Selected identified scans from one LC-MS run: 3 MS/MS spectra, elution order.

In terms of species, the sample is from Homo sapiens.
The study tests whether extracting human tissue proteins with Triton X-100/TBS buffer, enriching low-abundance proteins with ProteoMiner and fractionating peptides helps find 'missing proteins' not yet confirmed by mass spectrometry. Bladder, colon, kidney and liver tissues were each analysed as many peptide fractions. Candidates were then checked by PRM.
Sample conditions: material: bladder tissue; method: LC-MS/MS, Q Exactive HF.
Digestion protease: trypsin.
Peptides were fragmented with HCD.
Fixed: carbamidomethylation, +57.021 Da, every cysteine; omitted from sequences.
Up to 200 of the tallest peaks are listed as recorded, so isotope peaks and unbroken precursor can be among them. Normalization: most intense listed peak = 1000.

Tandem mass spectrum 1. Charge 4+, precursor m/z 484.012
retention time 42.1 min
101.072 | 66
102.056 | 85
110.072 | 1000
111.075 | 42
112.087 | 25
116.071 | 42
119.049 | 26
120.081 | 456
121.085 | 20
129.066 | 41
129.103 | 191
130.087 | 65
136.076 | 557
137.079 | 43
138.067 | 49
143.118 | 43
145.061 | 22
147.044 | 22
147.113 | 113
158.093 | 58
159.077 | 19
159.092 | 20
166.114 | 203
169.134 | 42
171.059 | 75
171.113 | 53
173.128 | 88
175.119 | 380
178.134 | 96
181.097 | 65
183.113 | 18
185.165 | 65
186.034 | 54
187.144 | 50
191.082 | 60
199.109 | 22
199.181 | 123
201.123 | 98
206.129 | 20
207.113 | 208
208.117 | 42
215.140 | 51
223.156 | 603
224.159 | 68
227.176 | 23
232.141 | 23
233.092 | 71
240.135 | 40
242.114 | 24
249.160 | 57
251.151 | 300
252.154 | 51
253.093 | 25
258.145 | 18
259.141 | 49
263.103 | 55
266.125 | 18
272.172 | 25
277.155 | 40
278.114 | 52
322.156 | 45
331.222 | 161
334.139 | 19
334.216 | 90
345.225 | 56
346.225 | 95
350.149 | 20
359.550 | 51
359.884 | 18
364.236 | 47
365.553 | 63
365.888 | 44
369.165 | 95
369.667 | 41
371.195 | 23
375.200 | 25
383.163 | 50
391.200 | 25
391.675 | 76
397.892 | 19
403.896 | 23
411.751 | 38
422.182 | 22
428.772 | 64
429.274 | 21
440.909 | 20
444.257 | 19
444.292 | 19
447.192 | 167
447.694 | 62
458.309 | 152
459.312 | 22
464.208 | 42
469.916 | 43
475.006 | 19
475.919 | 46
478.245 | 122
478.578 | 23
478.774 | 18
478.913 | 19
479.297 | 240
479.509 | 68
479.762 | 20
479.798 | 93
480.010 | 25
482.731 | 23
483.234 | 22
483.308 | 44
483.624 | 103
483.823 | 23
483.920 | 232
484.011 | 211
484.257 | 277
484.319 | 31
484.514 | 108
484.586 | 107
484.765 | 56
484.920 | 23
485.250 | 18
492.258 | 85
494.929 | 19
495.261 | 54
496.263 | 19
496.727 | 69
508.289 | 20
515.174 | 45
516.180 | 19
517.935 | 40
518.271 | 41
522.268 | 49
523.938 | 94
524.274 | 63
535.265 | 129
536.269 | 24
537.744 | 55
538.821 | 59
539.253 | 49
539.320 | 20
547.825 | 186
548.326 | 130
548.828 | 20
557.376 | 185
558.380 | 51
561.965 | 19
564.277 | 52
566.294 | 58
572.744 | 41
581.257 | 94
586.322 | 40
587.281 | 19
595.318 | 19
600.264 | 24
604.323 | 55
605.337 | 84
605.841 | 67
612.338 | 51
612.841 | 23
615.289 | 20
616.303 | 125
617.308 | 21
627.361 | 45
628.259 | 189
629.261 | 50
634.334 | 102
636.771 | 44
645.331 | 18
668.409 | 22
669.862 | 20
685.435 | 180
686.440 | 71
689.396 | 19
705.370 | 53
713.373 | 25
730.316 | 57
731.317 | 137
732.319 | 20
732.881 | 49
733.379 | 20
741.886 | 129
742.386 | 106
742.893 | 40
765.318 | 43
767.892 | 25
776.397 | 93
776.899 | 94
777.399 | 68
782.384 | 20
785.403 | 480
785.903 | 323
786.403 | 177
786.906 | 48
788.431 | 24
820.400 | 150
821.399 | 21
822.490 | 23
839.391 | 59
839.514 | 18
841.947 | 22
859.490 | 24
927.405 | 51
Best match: HIISGSEDHTLVVVDRR 0.99
Explained peaks: 110.072 (imm. H) | 223.156 (a2) | 785.403 (y14^2) | 175.119 (y1) | 785.903 (y14^2+i) | 251.151 (b2) | 479.297 (y8^2) | 484.011 (prec^4) | 166.114 (y2^2) | 547.825 (y9^2) | 786.403 (y14^2+2i) | 331.222 (y2) | 548.326 (y9^2+i) | 741.886 (y13^2) | 199.181 (int. II-CO) | 742.386 (y13^2+i) | 201.123 (int. IS) | 346.225 (b3-H2O) | 776.899 (y14-H2O^2+i) | 523.938 (y14^3) | 776.397 (y14-H2O^2) | 479.798 (y8^2+i) | 173.128 (int. IS-CO) | 102.056 (imm. E) | 605.337 (y10^2) | 224.159 (a2+i) | 479.509 (prec-H2O^4) | 777.399 (y14-H2O^2+2i) | 605.841 (y10^2+i) | 428.772 (y7^2) | 524.274 (y14^3+i) | 365.553 (y9^3) | 538.821 (y9-H2O^2) | 839.391 (b8) | 158.093 (y1-NH3) | 215.140 (int. TL) | 252.154 (b2+i) | 187.144 (int. TL-CO) | 539.253 (b10^2) | 732.881 (y13-H2O^2) | 786.906 (y14^2+3i) | 364.236 (b3) | 475.919 (y12^3) | 627.361 (y5-NH3) | 365.888 (y9^3+i) | 111.075 (imm. H+i) | 240.135 (int. ISG-H2O) | 742.893 (y13^2+2i) | 253.093 (int. DH) | 480.010 (prec-H2O^4+2i) | 112.087 (imm. R-NH3) | 713.373 (y12^2) | 403.896 (y10^3) | 227.176 (int. II) | 145.061 (int. SG) | 841.947 (y15^2) | 429.274 (y7^2+i) | 539.320 (y9-H2O^2+i) | 479.762 (prec-H2O^4+i) | 669.862 (y11^2) | 733.379 (y13-H2O^2+i) | 548.828 (y9^2+2i) | 508.289 (b5) | 595.318 (b6) | 494.929 (y13^3) | 645.331 (b12^2) | 258.145 (int. ISG) | 183.113 (int. IS-H2O) | 839.514 (y7-NH3)

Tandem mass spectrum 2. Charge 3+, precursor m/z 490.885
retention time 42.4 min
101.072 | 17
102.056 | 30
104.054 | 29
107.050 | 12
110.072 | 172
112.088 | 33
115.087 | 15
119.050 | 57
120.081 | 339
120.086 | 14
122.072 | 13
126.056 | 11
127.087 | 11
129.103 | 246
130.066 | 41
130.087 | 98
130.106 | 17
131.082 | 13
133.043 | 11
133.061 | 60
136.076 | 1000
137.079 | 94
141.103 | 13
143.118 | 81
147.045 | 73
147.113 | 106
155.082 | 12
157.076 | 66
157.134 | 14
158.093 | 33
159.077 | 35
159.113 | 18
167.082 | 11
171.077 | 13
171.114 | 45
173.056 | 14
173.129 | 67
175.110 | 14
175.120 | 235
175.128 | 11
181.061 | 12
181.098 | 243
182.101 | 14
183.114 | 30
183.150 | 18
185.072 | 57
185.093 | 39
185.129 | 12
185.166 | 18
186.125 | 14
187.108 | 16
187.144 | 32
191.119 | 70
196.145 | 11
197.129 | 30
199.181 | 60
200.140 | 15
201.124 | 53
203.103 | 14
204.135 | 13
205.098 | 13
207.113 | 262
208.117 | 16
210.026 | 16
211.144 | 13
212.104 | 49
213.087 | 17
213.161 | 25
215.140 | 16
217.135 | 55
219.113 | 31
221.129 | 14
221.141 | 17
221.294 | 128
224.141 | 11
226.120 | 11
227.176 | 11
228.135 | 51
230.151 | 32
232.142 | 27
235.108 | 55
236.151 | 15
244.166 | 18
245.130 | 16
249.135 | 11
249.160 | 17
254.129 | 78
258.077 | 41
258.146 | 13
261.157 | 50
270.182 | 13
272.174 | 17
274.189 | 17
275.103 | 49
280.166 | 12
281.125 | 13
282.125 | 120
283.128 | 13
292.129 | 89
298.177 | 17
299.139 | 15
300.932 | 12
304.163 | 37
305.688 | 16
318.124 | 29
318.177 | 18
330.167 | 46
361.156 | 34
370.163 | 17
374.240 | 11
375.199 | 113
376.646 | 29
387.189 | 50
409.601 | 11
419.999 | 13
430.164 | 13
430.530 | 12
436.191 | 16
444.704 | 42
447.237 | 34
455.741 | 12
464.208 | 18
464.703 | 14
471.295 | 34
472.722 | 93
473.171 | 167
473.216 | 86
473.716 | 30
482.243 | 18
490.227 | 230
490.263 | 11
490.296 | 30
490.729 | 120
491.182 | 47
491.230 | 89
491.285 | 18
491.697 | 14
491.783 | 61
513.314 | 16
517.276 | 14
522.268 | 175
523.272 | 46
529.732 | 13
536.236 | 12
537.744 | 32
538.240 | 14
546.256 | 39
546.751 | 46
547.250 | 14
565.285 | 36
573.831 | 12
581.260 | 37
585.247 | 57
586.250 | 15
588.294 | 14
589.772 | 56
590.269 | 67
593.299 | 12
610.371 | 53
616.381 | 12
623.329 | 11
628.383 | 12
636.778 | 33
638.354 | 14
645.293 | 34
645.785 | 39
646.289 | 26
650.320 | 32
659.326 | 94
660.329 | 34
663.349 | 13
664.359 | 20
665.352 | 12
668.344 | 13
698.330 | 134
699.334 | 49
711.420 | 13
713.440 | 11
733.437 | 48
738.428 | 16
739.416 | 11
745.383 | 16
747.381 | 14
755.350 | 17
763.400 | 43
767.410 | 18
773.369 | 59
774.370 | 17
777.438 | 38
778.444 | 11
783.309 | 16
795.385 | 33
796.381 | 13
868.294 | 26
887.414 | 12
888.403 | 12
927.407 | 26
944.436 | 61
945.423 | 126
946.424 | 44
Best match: YQSFGN[+0.9840]NHFAER 0.98
Explained peaks: 136.076 (imm. Y) | 120.081 (imm. F) | 207.113 (int. SF-CO) | 175.120 (y1) | 522.268 (y4) | 110.072 (imm. H) | 945.423 (y8) | 375.199 (y3) | 137.079 (imm. Y+i) | 659.326 (y5) | 292.129 (b2) | 473.216 (y8^2) | 191.119 (int. FA-CO) | 590.269 (y10^2) | 773.369 (y6) | 235.108 (int. SF) | 387.189 (y6^2) | 275.103 (b2-NH3) | 523.272 (y4+i) | 330.167 (y5^2) | 546.751 (y9^2) | 946.424 (y8+i) | 444.704 (y7^2) | 645.785 (y11-NH3^2) | 304.163 (y2) | 581.260 (y10-H2O^2) | 361.156 (b3-H2O) | 645.293 (y11-H2O^2) | 660.329 (y5+i) | 158.093 (y1-NH3) | 112.088 (imm. R-NH3) | 537.744 (y9-H2O^2) | 219.113 (int. FA) | 102.056 (imm. E) | 473.716 (y8^2+i) | 646.289 (y11-NH3^2+i) | 927.407 (y8-H2O) | 464.208 (y8-H2O^2) | 101.072 (imm. Q) | 774.370 (y6+i) | 208.117 (int. SF-CO+i) | 436.191 (y7-NH3^2) | 173.056 (int. GN[+0.9840]) | 547.250 (y9^2+i) | 464.703 (y8-NH3^2) | 205.098 (int. FG) | 888.403 (y7)

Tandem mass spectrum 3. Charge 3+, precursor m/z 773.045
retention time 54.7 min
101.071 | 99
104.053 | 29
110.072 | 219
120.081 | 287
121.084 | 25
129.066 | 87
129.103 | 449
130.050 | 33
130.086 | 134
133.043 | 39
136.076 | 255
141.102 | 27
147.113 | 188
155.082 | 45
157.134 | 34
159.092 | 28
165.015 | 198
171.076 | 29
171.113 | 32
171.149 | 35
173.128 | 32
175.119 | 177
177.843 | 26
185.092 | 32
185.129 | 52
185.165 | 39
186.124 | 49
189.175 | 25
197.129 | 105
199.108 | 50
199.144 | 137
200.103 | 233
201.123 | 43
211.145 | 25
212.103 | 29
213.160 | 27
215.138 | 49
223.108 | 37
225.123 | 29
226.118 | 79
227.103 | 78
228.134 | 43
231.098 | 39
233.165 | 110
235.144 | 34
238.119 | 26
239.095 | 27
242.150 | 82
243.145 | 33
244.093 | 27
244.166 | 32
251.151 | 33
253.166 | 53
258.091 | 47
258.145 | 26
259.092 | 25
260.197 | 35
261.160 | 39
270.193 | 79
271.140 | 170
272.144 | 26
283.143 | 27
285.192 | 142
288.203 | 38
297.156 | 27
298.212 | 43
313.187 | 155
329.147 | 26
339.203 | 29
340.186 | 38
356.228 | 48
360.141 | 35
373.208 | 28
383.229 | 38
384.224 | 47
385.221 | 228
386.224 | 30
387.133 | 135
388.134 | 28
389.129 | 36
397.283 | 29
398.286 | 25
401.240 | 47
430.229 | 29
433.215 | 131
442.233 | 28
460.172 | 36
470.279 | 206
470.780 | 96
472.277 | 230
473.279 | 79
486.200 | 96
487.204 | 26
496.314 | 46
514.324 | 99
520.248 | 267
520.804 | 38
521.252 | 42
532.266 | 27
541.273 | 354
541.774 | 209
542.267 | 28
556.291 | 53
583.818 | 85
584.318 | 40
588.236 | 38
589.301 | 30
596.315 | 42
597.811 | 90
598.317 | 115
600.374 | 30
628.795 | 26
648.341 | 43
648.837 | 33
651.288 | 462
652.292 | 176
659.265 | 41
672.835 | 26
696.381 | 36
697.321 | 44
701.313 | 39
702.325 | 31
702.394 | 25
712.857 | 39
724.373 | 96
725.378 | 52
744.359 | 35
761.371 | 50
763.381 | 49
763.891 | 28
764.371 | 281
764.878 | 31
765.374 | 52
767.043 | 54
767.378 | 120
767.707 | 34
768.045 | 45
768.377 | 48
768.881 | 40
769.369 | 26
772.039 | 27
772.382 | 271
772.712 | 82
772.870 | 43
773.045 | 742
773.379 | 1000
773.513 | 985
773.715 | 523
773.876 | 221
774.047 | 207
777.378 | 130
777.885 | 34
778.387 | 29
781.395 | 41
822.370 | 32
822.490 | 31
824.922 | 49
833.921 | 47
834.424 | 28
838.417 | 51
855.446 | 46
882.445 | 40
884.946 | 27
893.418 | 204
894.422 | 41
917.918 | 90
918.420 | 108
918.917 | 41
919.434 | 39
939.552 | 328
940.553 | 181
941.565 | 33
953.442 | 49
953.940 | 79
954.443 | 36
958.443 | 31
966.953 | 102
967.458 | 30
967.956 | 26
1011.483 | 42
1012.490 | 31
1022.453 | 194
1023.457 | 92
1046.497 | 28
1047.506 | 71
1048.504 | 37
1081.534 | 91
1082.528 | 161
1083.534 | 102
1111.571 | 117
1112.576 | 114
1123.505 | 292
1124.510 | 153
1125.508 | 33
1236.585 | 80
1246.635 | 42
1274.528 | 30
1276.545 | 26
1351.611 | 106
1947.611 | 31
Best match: IRDPNQGGKDITEEIMSGGGSR 0.99
Explained peaks: 773.379 (prec^3+i) | 773.045 (prec^3) | 773.715 (prec^3+2i) | 651.288 (y7) | 541.273 (b10^2) | 1123.505 (y11) | 764.371 (y8) | 520.248 (y6) | 385.221 (b3) | 541.774 (b10^2+i) | 774.047 (prec^3+3i) | 893.418 (y9) | 1022.453 (y10) | 175.119 (y1) | 652.292 (y7+i) | 1124.510 (y11+i) | 433.215 (y5) | 777.378 (b14^2) | 767.378 (prec-NH3^3) | 598.317 (b11^2+i) | 1351.611 (y13) | 966.953 (y19^2) | 101.071 (imm. Q) | 724.373 (b6) | 1023.457 (y10+i) | 1081.534 (b10) | 597.811 (b11^2) | 1236.585 (y12) | 270.193 (b2) | 767.043 (prec-H2O^3) | 253.166 (b2-NH3) | 725.378 (b6+i) | 765.374 (y8+i) | 838.417 (b8) | 824.922 (b15-H2O^2) | 763.381 (b7-H2O) | 768.377 (prec-NH3^3+3i) | 833.921 (b15^2) | 768.045 (prec-NH3^3+2i) | 648.341 (b12^2) | 596.315 (b5) | 521.252 (y6+i) | 894.422 (y9+i) | 781.395 (b7) | 712.857 (b13^2) | 696.381 (a6) | 360.141 (int. TEE) | 777.885 (b14^2+i) | 767.707 (prec-NH3^3+i) | 648.837 (b12^2+i) | 1125.508 (y11+2i) | 243.145 (int. GGK) | 958.443 (y19-NH3^2) | 967.458 (y19^2+i) | 589.301 (b11-NH3^2) | 386.224 (b3+i) | 778.387 (b14^2+2i) | 104.053 (imm. M) | 834.424 (b15^2+i) | 532.266 (b10-H2O^2) | 967.956 (y19^2+2i)